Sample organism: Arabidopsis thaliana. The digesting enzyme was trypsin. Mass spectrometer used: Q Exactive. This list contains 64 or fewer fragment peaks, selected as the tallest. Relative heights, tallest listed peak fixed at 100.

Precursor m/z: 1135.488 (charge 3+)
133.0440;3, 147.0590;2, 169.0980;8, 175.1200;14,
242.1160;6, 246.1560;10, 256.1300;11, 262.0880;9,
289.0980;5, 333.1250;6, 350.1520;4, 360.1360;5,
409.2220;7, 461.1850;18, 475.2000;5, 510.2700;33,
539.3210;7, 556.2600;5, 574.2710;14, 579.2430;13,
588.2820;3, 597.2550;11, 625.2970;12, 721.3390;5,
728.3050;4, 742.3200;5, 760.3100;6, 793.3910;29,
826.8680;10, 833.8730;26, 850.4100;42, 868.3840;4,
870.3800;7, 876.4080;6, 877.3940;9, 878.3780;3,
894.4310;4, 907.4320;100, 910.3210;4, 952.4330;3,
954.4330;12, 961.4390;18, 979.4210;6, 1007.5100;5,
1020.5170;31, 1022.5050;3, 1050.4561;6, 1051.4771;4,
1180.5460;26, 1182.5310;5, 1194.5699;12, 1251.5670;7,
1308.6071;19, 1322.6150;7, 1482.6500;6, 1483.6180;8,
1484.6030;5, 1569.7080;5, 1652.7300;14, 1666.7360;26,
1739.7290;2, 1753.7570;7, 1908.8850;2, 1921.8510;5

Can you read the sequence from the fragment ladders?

The precursor m/z of 1135.488 at charge 3+ translates to a neutral mass of 3403.442 Da.

y series from the C-terminal end, starting value H2O + H+ (19.018):
y1 175.1200: +156.1022 = R
y2 246.1560: +71.0360 = A
y3 409.2220: +163.0660 = Y
y4 510.2700: +101.0480 = T
y5 625.2970: +115.0270 = D
y7 793.3910: +168.0940 = a gap that fits A + P (order open)
y8 850.4100: +57.0190 = G
y9 907.4320: +57.0220 = G
y10 1020.5170: +113.0850 = L/I
y11 1180.5460: +160.0290 = C(+57.02)
y12 1251.5670: +71.0210 = A
y13 1308.6071: +57.0401 = G
y? 1482.6500: +174.0429 = an unassigned stretch
y? 1666.7360: +184.0860 = a gap that fits P + S (order open)
y? 1753.7570: +87.0210 = S
y? 1921.8510: +168.0940 = a gap that fits A + P (order open)
End of the y ladder to MH+: 1482.60 = an unassigned stretch

Here is the b series, read from the N-terminus and starting from a proton (1.007):
b2 262.0880: +261.0807 = a gap that fits C(+57.02) + T, or M(+15.99) + N (order open)
b3 333.1250: +71.0370 = A
b4 461.1850: +128.0600 = Q
b5 574.2710: +113.0860 = L/I
b6 721.3390: +147.0680 = F
b8 979.4210: +258.0820 = a gap consistent with E + E
b9 1050.4561: +71.0351 = A

Between the cleavages of b 1050.4561 and y 1921.8510, by the precursor mass: 433.15 = an unassigned stretch

What the steps support is [261.0807 Da]AQLF[258.0820 Da]A[433.15 Da][168.0940 Da]S[184.0860 Da][174.0429 Da]GAC[+57.0215]LGG[168.0940 Da]DTYAR; they leave the rest open. Mass does not tell L from I, so L stands for either.

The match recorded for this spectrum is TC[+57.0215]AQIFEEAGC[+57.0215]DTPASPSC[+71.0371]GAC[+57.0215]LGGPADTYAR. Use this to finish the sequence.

261.0807 Da is TC[+57.0215], whose residues add up to 261.078.
258.0820 Da is EE, whose residues add up to 258.085.
433.15 Da is GC[+57.0215]DT, whose residues add up to 433.127.
168.0940 Da is PA, whose residues add up to 168.090.
184.0860 Da is PS, whose residues add up to 184.085.
174.0429 Da is C[+71.0371], whose residues add up to 174.046.
168.0940 Da is PA, whose residues add up to 168.090.
Total: 3403.421 Da calculated, 3403.442 Da from the precursor.

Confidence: 0.90
Explained peaks: 133.04 imm(C(cam)), 169.10 int. PA, 175.12 y1, 246.16 y2, 256.13 int. PAS, 262.09 b2, 289.10 int. AGC[+57.0215], 333.13 b3, 360.14 int. C[+57.0215]AQ, 409.22 y3, 461.19 b4, 510.27 y4, 556.26 b5-H2O, 574.27 b5, 625.30 y5, 721.34 b6, 793.39 y7, 833.87 y16++, 850.41 y8, 868.38 y17-H2O++, 877.39 y17++, 907.43 y9, 952.43 y19-H2O++, 961.44 y19++, 979.42 b8, 1020.52 y10, 1050.46 b9, 1180.55 y11, 1251.57 y12, 1308.61 y13, 1482.65 y14, 1483.62 b13, 1569.71 y15, 1666.74 y16, 1753.76 y17, 1921.85 y19